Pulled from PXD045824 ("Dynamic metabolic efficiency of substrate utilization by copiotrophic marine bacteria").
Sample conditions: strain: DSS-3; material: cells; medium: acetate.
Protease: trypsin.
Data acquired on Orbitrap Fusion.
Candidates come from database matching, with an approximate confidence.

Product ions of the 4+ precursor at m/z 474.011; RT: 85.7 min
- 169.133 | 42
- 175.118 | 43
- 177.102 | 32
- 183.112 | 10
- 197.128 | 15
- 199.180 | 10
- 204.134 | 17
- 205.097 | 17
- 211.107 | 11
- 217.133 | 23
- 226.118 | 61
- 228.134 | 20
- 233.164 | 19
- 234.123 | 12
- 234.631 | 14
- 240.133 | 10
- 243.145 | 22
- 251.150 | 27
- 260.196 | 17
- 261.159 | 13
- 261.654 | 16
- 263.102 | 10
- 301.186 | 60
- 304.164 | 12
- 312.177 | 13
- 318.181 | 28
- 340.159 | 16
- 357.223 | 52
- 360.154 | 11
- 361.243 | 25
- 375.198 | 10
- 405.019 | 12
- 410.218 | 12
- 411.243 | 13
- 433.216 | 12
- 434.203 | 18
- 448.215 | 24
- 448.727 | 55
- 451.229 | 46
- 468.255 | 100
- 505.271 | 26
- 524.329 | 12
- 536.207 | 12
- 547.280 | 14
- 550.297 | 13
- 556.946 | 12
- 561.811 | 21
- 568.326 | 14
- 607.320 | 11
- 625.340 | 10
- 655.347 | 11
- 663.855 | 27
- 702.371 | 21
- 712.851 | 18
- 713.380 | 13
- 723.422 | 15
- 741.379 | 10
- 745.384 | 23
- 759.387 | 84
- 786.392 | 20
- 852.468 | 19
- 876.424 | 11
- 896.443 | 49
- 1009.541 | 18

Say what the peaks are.
260.196  y(2)+ +LK
361.243  y(3)+ +T
702.371  y(6)+ +PED
759.387  y(7)+ +G
896.443  y(8)+ +H
448.727  y(8)++
505.271  y(9)++ +L
561.811  y(10)++ +I
663.855  y(12)++ +GF
243.145  b(2)+ +KN
468.255  b(4)+ +PQ
234.631  b(4)++
741.379  y(7)-H2O+
655.347  y(12)-NH3++
226.118  b(2)-NH3+
451.229  b(4)-NH3+
550.297  b(5)-NH3+
607.320  b(6)-NH3+
304.164  b(6)-NH3++
177.102  int GF-CO
205.097  int GF
228.134  int QV
233.164  int FI-CO
251.150  int LH
261.159  int FI
318.181  int GFI
340.159  int NPQ

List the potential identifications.
KNPQVGFILHGPEDTLK
Estimated probability: 0.98
Other contenders: none close